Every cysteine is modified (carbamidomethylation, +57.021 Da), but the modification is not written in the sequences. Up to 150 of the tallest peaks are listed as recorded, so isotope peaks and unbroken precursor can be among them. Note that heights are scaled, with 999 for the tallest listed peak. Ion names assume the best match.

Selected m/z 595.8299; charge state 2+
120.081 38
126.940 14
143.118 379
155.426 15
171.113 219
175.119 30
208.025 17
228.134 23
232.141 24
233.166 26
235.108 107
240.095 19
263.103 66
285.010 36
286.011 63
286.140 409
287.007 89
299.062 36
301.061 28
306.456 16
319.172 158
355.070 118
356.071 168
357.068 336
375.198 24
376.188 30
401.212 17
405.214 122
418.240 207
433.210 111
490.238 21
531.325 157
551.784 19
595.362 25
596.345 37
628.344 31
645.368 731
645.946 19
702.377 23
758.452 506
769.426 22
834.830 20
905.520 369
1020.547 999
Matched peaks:
mz,ion
175.119,y1
232.141,y2
319.172,y3
418.240,y4
531.325,y5
645.368,y6
758.452,y7
905.520,y8
1020.547,y9
171.113,b2
286.140,b3
433.210,b4
401.212,y4-NH3
628.344,y6-NH3
143.118,a2
405.214,a4
228.134,internal-IN
235.108,internal-DF-CO
263.103,internal-DF
376.188,internal-DFI
120.081,imm F
First choice: AVDFINLVSGR (0.99)
Mass error: -0.2 ppm
Matched intensity: 80%
Bonds covered: 9 of 10
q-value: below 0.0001
Protein match: Spatacsin (LOC113505959, A0A7E5WUY5)
Residues: 1434-1444
Precursor neutral mass: 1189.645 Da
Order not fixed by the main ion series: A1-V2

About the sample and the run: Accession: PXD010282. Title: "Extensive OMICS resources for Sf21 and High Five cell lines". The study covers Spodoptera frugiperda and Trichoplusia ni. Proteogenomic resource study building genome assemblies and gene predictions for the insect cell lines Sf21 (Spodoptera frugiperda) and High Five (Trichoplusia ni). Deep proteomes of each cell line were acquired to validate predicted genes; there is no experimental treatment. Experimental condition: strain: High Five; material: cells; extract: tryptic peptides, high pH reversed-phase prefractionated; method: MaxQuant Andromeda peak list, HCD FTMS. The digest was prepared with trypsin. Note that fragments of known charge are reported as if singly charged.